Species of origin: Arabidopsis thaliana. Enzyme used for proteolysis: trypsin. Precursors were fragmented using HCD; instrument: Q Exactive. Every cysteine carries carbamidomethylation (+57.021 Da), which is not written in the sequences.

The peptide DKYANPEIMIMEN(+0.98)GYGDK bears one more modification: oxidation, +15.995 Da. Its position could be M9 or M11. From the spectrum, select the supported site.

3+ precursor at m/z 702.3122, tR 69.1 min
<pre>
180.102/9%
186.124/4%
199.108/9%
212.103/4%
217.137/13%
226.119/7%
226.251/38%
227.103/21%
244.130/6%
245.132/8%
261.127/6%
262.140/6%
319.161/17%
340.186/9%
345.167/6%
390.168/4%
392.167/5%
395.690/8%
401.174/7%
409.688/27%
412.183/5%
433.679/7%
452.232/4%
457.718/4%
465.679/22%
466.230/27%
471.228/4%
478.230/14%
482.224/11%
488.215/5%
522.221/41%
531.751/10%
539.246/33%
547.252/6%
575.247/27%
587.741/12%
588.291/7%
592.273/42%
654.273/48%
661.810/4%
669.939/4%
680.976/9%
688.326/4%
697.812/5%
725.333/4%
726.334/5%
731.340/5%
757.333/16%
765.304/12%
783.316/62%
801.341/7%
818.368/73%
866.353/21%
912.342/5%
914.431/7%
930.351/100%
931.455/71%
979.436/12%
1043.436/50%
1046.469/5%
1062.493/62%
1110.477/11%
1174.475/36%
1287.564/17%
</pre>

It sits on M11: DKYANPEIMIM(+15.99)EN(+0.98)GYGDK. A modification at M11 accounts for y_8+ at 930.351, y_9+ at 1043.436 and b_9+ at 1062.493, whereas one at M9 does not.

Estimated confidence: 0.99
Fragment matches: 212.103 int(NP); 217.137 int(IM-CO); 226.119 b_2-H2O+; 227.103 b_2-NH3+; 244.130 b_2+; 245.132 int(IM); 261.127 int(IM(+15.99)); 262.140 y_2+; 319.161 y_3+; 340.186 int(PEI); 345.167 b_6++; 390.168 b_3-NH3+; 392.167 int(MIM(+15.99)); 401.174 b_7-NH3++; 409.688 b_7++; 412.183 int(ANPE); 433.679 y_8-CH4SO++; 457.718 b_8-NH3++; 465.679 y_8++; 466.230 b_8++; 471.228 int(PEIM); 478.230 b_4+; 482.224 y_4+; 522.221 y_9++; 531.751 b_9++; 539.246 y_5+; 575.247 b_5-NH3+; 587.741 y_10++; 588.291 b_10++; 592.273 b_5+; 654.273 y_6+; 661.810 b_11++; 680.976 precursor-CH4SO+++; 725.333 y_13-CH4SO++; 726.334 b_12++; 757.333 y_13++; 765.304 y_7-H2O+; 783.316 y_7+; 801.341 b_7-NH3+; 818.368 b_7+; 866.353 y_8-CH4SO+; 912.342 y_8-H2O+; 914.431 b_8-NH3+; 930.351 y_8+; 931.455 b_8+; 979.436 y_9-CH4SO+; 1043.436 y_9+; 1062.493 b_9+; 1110.477 y_10-CH4SO+; 1174.475 y_10+; 1287.564 y_11+